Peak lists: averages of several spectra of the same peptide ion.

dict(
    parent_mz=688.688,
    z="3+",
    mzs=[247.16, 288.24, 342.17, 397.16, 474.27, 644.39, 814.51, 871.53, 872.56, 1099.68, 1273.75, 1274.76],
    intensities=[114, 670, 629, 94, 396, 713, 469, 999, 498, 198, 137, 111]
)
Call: QWAGPGAAPEDIGGIVAADLR - 90%
PTMs: none; Calculated monoisotopic mass: 2063.0436 Da; Matched intensity: 78%; Bond coverage: 6 of 20; Taxon: Escherichia coli
Annotation: y2 +LR 288.24; y4 +AD 474.27; y6 +VA 644.39; y8 +GI 814.51; y9 +G 871.53; y11 +DI 1099.68; y9 isotope 872.56

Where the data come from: Sample species: Escherichia coli. The data were collected using HCD fragmentation. MS2 resolution: low (0.5 m/z tolerance).